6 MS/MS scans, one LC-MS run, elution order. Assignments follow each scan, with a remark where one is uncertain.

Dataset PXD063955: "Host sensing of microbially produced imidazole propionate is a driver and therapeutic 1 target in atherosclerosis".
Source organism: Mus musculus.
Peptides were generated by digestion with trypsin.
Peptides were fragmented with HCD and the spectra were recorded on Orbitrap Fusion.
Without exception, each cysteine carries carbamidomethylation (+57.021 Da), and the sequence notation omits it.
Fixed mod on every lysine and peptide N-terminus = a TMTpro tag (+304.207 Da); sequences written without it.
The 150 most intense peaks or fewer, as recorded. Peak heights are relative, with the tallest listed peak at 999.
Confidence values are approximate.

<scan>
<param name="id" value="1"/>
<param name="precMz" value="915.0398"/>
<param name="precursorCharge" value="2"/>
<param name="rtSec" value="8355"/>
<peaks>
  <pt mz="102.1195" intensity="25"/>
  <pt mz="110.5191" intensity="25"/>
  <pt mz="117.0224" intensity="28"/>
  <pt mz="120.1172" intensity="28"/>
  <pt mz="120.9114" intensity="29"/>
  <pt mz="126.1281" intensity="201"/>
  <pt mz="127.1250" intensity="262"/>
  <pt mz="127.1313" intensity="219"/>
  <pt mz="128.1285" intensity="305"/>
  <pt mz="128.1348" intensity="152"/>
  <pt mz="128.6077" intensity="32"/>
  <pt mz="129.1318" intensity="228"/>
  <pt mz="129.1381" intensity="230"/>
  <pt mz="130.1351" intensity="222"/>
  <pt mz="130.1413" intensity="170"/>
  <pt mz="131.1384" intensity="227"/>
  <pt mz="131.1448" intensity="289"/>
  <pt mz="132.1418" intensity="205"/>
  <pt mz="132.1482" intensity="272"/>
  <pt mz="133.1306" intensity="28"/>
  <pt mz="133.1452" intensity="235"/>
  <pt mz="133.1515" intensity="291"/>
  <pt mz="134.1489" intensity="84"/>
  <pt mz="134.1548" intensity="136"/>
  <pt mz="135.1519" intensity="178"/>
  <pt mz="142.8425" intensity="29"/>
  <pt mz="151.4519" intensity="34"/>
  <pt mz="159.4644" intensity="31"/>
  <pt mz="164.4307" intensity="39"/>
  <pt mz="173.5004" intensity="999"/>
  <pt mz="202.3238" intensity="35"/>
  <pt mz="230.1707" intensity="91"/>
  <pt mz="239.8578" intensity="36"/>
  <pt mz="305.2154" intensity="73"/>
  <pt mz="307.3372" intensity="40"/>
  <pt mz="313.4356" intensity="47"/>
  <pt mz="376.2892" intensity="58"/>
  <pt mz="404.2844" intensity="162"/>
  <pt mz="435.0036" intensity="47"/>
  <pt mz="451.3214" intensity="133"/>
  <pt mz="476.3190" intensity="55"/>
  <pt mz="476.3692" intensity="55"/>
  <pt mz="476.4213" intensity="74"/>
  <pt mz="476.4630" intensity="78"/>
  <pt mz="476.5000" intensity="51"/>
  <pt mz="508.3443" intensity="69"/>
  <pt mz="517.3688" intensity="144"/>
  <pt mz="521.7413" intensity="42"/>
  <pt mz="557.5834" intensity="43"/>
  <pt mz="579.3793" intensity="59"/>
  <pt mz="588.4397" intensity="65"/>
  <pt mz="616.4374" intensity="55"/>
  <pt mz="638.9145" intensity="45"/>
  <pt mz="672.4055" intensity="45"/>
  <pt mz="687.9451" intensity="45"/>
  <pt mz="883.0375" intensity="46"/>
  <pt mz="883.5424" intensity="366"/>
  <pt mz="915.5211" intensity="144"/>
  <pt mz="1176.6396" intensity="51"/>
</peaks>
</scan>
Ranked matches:
  VIVM[Oxidation]SATLDAGK, probability 0.80
Observed mass: 1828.065 Da
Annotation: y1 451.3214, y2 508.3443, y3 579.3793, b1 404.2844, b2 517.3688, b3 616.4374, a1 376.2892, a3 588.4397, precursor-CH4SO 2+ 883.0375, whole tag 305.2154, tag reporter 126.1281, tag reporter 127.1250, tag reporter 127.1313, tag reporter 128.1285, tag reporter 128.1348, tag reporter 129.1318, tag reporter 129.1381, tag reporter 130.1351, tag reporter 130.1413, tag reporter 131.1384, tag reporter 131.1448, tag reporter 132.1418, tag reporter 132.1482, tag reporter 133.1452, tag reporter 133.1515, tag reporter 134.1489, tag reporter 134.1548, tag reporter 135.1519

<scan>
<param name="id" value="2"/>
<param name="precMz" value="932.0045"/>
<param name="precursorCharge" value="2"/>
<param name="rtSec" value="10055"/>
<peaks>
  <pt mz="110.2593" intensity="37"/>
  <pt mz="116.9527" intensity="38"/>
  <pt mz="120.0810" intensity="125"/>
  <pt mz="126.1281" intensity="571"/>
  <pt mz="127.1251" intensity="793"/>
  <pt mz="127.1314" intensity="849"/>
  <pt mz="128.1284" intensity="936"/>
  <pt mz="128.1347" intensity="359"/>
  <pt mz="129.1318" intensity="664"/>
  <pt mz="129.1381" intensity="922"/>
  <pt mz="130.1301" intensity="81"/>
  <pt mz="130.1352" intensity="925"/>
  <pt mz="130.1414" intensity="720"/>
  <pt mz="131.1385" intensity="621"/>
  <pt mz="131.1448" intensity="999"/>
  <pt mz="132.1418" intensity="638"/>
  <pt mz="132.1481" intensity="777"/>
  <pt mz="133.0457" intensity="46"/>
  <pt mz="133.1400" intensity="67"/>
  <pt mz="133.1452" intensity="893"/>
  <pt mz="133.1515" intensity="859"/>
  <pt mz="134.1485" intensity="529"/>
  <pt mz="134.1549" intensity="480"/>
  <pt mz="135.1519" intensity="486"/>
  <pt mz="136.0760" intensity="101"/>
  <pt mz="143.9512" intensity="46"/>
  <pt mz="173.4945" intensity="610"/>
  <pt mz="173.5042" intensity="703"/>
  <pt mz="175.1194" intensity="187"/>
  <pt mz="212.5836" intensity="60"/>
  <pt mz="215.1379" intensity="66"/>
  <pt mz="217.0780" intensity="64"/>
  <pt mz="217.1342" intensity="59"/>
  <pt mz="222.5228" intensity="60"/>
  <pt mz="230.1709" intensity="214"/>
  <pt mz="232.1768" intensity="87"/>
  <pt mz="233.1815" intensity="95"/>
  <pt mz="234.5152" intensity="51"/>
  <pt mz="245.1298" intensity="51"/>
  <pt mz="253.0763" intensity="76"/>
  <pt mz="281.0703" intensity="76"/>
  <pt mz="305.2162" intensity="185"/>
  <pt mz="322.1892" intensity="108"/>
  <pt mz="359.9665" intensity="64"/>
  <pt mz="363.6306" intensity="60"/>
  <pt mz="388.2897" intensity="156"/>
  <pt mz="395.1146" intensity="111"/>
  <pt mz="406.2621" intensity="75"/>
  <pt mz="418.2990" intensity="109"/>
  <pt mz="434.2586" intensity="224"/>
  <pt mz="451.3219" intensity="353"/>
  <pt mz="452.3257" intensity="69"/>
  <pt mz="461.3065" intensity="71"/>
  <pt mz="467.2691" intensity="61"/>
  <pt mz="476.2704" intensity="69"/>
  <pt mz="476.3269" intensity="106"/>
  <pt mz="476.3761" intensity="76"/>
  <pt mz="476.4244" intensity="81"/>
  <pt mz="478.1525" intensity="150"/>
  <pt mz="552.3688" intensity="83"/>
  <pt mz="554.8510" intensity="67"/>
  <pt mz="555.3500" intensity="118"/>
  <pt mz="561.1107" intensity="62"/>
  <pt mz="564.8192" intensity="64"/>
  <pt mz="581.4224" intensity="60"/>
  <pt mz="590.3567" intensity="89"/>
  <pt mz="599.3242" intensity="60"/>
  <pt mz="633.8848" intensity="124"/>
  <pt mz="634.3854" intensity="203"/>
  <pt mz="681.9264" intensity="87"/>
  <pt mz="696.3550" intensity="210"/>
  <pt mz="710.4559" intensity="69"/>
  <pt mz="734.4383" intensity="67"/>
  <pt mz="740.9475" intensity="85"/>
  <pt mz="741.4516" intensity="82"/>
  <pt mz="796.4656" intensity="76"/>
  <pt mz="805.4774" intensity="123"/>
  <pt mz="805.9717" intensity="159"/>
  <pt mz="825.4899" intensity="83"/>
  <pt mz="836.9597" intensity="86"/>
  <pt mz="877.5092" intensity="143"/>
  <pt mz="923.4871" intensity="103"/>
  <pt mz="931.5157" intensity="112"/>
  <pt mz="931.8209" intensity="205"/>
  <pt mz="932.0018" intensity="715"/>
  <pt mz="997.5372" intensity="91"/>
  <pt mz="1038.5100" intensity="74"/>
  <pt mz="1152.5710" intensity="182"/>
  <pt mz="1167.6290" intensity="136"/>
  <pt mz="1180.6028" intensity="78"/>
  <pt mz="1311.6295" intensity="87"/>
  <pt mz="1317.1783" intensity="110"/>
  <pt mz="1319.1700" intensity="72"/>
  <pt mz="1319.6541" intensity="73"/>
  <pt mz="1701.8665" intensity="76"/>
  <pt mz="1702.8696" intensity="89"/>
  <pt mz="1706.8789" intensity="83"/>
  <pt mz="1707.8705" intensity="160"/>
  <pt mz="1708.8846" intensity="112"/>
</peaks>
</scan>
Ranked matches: not identified
Observed mass: 1861.994 Da

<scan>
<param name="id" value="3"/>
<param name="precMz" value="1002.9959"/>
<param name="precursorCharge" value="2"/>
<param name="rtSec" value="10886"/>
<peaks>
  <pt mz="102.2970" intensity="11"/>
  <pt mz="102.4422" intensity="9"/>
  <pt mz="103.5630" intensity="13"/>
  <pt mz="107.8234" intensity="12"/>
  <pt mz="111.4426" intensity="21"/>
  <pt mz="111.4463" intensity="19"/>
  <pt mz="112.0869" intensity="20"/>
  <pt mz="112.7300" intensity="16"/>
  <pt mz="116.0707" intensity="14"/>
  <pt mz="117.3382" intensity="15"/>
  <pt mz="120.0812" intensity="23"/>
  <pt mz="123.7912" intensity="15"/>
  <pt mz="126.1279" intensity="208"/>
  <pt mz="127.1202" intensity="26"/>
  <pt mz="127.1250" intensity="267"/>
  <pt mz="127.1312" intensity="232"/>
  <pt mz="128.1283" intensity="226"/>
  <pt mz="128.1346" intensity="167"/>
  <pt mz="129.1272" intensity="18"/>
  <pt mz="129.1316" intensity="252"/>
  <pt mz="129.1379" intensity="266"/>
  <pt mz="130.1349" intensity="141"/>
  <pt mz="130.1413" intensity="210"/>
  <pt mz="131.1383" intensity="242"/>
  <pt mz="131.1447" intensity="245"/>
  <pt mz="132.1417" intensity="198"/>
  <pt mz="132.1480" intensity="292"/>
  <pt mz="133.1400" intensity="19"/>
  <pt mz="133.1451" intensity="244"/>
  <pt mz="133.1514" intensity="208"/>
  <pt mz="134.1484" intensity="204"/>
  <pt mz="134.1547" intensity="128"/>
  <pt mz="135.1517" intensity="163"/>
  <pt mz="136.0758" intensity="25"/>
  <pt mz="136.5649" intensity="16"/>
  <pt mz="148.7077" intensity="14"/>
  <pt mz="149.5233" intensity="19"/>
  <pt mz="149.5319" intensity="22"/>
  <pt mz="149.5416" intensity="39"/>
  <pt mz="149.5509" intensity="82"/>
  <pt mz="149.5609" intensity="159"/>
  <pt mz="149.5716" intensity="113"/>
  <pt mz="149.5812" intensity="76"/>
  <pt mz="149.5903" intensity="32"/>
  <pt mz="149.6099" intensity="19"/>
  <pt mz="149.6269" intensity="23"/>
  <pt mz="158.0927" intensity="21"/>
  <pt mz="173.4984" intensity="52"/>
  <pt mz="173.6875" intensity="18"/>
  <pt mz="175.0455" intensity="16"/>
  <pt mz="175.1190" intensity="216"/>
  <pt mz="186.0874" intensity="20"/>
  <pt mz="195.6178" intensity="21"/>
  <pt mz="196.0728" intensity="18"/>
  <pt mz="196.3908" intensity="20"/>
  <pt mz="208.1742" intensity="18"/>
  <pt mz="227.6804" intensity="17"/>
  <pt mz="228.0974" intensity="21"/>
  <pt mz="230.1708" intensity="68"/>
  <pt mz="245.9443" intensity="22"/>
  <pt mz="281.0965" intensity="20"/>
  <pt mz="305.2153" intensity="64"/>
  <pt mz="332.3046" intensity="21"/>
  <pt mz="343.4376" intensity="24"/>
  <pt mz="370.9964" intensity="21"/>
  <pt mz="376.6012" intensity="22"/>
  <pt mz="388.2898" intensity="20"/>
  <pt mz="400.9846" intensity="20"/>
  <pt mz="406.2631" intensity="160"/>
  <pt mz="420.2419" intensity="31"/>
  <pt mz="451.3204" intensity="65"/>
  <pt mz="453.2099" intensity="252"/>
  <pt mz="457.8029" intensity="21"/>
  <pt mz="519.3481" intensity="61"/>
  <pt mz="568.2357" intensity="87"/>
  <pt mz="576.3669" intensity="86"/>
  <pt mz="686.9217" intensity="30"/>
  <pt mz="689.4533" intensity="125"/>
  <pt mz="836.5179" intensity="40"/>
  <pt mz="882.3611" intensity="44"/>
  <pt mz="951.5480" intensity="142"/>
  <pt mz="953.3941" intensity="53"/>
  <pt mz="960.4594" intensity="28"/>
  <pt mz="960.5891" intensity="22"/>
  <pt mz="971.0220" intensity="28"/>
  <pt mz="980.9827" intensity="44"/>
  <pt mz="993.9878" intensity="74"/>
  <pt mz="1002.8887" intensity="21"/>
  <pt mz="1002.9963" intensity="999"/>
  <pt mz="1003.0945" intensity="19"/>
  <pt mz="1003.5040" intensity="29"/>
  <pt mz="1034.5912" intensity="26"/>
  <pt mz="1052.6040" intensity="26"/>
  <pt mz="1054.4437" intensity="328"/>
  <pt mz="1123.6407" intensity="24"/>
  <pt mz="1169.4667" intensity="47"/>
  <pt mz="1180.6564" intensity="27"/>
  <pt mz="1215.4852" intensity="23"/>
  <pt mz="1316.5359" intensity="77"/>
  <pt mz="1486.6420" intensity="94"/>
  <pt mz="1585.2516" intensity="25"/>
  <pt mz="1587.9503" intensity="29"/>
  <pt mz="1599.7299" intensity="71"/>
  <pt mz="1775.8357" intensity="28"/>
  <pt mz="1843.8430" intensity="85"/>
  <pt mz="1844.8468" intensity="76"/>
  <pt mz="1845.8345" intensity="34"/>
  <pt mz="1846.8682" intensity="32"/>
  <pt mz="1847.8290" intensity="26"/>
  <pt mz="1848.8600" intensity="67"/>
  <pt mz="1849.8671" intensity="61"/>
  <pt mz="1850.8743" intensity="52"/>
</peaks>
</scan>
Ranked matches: no peptide assigned
Observed mass: 2003.977 Da

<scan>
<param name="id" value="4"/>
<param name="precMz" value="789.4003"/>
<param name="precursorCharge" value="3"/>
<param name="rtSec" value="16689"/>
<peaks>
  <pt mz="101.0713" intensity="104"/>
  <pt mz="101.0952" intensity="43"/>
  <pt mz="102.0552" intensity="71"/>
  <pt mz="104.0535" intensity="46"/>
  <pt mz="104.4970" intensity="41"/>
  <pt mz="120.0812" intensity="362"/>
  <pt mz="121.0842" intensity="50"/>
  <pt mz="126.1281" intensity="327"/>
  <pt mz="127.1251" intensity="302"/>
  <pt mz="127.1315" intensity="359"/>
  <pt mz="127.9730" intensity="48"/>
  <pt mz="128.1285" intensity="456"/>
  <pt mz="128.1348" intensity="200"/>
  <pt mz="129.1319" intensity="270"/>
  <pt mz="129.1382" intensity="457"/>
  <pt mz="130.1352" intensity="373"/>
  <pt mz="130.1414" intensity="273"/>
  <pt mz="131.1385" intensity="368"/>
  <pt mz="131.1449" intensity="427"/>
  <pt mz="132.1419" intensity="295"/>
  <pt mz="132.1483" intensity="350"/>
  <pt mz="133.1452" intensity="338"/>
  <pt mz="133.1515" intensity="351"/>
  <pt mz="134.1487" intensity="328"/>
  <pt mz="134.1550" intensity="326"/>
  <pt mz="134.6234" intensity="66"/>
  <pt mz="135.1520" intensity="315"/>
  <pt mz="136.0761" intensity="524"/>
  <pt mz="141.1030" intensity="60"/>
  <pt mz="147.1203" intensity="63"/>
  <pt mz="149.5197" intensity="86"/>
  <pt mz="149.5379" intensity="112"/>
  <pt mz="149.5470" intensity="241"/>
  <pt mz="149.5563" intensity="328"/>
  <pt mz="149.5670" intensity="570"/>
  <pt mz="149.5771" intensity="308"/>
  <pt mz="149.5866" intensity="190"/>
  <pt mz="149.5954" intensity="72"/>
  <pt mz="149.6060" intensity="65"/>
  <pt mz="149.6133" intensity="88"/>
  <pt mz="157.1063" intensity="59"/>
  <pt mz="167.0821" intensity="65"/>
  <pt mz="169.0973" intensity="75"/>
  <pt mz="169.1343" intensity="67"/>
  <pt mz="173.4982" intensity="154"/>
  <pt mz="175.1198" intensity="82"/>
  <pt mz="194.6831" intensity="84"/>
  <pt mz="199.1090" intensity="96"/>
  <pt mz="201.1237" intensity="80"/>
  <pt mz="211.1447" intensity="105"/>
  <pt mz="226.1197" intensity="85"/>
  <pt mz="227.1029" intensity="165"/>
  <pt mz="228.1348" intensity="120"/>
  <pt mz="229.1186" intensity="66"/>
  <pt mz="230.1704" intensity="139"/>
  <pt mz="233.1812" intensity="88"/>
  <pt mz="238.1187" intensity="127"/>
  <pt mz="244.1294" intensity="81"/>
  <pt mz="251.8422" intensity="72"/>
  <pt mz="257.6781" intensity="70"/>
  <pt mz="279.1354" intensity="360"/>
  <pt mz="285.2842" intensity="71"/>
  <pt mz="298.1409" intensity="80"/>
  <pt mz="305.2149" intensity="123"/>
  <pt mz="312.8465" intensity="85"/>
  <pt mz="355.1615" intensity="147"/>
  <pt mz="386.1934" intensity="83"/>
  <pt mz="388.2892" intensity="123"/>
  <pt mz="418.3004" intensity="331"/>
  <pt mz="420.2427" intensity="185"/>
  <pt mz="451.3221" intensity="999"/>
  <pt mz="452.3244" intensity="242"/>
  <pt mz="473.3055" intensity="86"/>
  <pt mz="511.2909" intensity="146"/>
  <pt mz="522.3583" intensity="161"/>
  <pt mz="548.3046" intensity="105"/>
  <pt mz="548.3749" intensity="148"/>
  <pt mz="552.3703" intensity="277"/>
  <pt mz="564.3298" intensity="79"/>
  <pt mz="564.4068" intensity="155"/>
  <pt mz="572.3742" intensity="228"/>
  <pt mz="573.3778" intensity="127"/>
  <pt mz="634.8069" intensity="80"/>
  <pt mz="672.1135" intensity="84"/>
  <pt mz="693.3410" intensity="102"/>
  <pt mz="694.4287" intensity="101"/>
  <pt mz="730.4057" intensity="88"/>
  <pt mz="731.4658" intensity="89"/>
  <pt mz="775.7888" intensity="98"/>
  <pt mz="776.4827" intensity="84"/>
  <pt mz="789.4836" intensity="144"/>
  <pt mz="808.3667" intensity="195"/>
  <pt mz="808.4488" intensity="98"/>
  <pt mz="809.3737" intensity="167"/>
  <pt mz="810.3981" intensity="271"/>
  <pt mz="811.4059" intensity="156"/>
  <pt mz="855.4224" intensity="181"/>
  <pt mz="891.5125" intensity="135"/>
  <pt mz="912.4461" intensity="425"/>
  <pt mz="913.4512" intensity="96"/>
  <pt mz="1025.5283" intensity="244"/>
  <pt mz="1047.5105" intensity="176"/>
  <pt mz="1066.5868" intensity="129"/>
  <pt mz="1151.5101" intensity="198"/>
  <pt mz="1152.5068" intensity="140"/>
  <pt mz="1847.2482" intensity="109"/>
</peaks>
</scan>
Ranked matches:
  DQFDPASYIIGPEEDLPR, probability 0.90
Molecular formula: C100[13C]7H161N23[15N]2O35
Bonds covered: 7 of 17
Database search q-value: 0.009
Observed mass: 2365.179 Da
Annotation: y1 175.1198, y7 855.4224, y8 912.4461, y9 1025.5283, b1 420.2427, b2 548.3046, b4 810.3981, b7-H2O 1047.5105, imm. Q 101.0713, imm. E 102.0552, imm. F 120.0812, imm. Y 136.0761, whole tag 305.2149, tag reporter 126.1281, tag reporter 127.1251, tag reporter 127.1315, tag reporter 128.1285, tag reporter 128.1348, tag reporter 129.1319, tag reporter 129.1382, tag reporter 130.1352, tag reporter 130.1414, tag reporter 131.1385, tag reporter 131.1449, tag reporter 132.1419, tag reporter 132.1483, tag reporter 133.1452, tag reporter 133.1515, tag reporter 134.1487, tag reporter 134.1550, tag reporter 135.1520, imm. F M+1 121.0842, b4 M+1 811.4059, y8 M+1 913.4512

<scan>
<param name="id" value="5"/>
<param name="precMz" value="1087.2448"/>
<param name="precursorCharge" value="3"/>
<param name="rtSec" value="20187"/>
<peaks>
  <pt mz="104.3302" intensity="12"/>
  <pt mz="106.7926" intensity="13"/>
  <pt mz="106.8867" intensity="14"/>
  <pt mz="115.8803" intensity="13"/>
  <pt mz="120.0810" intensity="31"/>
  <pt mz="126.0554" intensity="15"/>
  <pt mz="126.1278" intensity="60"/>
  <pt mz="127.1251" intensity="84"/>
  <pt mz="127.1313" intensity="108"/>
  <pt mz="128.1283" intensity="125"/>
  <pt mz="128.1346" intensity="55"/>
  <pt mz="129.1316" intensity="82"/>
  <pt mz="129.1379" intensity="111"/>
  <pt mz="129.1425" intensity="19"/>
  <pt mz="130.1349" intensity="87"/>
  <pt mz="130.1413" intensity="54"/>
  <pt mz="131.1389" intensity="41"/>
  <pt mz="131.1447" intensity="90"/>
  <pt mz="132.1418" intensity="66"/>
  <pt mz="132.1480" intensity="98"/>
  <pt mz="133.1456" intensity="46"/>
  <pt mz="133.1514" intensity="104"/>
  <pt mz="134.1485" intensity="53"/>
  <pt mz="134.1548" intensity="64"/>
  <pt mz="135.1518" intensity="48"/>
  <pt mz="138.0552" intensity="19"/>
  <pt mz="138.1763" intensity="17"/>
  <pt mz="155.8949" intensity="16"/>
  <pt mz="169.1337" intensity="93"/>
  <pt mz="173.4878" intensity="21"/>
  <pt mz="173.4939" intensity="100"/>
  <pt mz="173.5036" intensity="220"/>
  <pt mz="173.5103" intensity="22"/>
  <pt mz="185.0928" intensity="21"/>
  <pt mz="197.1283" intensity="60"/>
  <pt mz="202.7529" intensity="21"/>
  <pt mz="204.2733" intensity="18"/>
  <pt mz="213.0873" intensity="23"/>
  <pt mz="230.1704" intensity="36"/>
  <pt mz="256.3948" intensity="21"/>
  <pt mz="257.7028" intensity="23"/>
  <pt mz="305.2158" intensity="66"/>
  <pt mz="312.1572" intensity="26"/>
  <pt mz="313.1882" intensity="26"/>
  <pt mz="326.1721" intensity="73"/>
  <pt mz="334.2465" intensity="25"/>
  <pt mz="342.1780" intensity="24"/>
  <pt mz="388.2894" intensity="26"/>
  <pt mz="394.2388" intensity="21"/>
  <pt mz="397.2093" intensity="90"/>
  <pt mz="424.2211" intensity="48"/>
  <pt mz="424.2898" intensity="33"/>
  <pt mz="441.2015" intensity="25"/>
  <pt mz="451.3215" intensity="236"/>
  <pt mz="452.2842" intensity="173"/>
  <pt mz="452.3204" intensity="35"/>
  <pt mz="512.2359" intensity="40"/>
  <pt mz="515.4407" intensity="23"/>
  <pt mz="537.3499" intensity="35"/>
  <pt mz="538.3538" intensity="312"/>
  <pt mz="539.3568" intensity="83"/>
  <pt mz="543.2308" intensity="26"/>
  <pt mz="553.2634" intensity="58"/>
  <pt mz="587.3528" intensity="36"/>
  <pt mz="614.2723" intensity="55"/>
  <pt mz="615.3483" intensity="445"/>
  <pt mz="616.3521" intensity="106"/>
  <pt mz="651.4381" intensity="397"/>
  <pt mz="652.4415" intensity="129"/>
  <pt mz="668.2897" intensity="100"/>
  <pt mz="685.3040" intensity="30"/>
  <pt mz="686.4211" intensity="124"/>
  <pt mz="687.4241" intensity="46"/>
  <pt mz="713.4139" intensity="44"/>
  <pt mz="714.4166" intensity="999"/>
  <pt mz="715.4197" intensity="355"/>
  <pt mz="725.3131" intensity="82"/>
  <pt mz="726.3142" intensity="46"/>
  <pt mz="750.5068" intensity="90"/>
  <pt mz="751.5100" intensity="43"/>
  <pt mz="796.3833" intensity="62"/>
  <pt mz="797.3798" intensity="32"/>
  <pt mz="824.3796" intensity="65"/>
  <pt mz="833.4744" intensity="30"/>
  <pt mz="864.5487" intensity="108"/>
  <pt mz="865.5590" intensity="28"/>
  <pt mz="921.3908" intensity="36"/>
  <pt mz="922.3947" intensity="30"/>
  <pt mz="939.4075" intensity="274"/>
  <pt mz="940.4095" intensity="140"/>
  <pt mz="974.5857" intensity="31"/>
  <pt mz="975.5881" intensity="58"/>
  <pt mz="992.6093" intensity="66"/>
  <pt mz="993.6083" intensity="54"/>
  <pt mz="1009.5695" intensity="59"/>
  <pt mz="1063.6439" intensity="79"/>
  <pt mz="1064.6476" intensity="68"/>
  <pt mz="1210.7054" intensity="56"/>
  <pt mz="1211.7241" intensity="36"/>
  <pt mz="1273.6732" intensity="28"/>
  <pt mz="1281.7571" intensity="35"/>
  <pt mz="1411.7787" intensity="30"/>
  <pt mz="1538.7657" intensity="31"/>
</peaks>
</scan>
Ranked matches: unknown
Observed mass: 3258.713 Da
Part of the spectrum fits: FYVPPTQEDGVDPVEAFAQNVLSK (3+, m/z 1086.91): y1 451.3215, y2 538.3538, b2 615.3483, y3 651.4381, b3 714.4166, y4 750.5068, y5 864.5487, y6 992.6093, b6 1009.5695, y7 1063.6439, y8 1210.7054, y9 1281.7571

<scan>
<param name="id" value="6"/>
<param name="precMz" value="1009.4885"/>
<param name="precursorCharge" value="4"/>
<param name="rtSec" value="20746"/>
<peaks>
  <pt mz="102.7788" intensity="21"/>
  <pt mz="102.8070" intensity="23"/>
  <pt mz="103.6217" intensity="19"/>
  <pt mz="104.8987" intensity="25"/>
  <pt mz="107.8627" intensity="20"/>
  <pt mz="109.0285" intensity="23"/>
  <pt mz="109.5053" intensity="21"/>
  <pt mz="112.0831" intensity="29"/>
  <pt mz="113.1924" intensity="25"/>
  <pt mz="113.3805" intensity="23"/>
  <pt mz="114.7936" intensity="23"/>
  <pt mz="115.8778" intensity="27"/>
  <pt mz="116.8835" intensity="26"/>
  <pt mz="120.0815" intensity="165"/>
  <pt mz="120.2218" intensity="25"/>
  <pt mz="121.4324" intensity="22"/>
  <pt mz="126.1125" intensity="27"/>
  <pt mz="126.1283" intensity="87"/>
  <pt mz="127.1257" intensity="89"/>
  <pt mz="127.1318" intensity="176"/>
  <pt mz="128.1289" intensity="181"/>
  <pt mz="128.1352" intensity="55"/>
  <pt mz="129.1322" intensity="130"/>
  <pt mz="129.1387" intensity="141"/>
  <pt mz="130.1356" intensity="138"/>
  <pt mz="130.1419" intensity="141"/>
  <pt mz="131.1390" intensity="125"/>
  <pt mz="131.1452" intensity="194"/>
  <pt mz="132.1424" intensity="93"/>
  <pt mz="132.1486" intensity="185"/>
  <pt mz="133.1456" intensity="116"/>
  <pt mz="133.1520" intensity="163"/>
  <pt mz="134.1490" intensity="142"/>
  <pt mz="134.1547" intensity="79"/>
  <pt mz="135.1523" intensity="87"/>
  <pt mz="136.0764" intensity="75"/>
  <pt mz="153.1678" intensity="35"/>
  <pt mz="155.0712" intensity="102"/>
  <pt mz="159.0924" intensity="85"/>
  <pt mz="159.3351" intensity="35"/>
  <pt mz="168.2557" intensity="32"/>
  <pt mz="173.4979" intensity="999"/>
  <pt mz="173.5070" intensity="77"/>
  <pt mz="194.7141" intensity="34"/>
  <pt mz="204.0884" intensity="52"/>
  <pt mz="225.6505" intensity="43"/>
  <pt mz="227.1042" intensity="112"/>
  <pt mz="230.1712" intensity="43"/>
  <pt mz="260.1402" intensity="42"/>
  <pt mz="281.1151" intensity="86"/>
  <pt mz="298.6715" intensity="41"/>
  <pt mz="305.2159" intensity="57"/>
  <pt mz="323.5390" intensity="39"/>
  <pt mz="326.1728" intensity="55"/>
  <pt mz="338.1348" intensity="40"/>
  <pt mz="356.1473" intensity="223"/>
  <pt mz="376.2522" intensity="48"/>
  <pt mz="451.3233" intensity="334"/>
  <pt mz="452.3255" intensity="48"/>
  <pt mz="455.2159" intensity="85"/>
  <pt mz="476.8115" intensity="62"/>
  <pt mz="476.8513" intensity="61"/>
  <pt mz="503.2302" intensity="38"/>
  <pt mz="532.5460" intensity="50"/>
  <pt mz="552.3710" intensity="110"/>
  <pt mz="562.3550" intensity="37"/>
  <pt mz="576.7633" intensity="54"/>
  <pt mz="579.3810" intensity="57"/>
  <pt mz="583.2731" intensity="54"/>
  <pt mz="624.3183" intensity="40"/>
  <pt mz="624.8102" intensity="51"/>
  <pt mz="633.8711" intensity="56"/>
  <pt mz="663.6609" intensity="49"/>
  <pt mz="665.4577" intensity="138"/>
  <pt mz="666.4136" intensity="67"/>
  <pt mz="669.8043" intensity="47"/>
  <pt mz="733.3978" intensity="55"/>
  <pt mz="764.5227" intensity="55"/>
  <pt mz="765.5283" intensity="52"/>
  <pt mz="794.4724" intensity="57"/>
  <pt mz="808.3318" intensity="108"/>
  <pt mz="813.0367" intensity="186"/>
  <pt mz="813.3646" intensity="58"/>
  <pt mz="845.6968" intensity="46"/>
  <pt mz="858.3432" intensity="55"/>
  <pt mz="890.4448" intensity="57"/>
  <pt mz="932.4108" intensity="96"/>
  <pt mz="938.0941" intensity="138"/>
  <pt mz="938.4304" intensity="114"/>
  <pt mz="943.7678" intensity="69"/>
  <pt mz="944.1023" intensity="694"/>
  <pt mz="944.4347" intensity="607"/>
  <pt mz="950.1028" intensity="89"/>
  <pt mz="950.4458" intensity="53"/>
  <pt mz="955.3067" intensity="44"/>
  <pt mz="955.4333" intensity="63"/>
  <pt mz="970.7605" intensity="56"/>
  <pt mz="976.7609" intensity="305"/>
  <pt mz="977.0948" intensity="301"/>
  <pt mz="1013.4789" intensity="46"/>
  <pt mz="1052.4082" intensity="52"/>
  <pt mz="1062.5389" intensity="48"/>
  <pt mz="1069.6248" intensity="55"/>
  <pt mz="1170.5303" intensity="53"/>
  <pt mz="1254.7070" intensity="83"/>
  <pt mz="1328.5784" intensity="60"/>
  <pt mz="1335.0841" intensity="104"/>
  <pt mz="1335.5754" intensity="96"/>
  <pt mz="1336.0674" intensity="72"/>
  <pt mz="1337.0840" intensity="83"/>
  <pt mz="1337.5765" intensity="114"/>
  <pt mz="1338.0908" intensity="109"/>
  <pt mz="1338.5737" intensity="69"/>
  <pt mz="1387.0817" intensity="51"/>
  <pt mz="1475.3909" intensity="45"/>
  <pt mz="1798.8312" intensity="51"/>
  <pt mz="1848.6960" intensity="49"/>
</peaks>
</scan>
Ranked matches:
  GFSDEDNTWEPEENLDCPDLIAEFLQSQK, probability 0.90
Molecular formula: C164[13C]14H266N38[15N]4O62S
Bonds covered: 7 of 28
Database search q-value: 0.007
Observed mass: 4033.925 Da
Annotation: y1 451.3233, y2 579.3810, y3 666.4136, y4 794.4724, y8 1254.7070, b6 955.4333, b8 1170.5303, y2-NH3 562.3550, imm. F 120.0815, imm. W 159.0924, whole tag 305.2159, tag reporter 126.1283, tag reporter 127.1257, tag reporter 127.1318, tag reporter 128.1289, tag reporter 128.1352, tag reporter 129.1322, tag reporter 129.1387, tag reporter 130.1356, tag reporter 130.1419, tag reporter 131.1390, tag reporter 131.1452, tag reporter 132.1424, tag reporter 132.1486, tag reporter 133.1456, tag reporter 133.1520, tag reporter 134.1490, tag reporter 134.1547, tag reporter 135.1523, y1 M+1 452.3255